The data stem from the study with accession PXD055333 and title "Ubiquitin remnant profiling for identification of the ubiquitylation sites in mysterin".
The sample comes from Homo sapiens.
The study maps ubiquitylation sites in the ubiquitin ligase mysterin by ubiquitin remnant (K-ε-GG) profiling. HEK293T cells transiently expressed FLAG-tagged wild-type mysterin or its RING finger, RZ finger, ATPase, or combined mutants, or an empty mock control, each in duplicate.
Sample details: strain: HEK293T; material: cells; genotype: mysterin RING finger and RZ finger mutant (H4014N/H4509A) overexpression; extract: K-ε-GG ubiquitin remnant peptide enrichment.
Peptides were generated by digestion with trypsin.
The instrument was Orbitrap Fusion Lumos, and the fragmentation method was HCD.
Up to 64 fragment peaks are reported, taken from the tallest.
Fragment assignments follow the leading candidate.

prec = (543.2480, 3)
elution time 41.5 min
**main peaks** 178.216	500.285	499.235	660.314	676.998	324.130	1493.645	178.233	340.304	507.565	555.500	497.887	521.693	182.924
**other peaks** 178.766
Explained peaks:
m/z 324.130: b3+
m/z 500.285: y4+
m/z 660.314: y5+
Ranked matches:
1) EGHWSK(+114.04)EC(+57.02)PIDR - probable, 90%
Modifications: a diglycine remnant of ubiquitin on K6 and carbamidomethylation on C8
Matched intensity: 30%
Bonds covered: 3 of 11
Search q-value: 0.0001
From protein: RNA-binding protein 4 (RBM4, Q9BWF3)
Residues: 168-179
Organism: Homo sapiens
Measured neutral mass: 1626.722 Da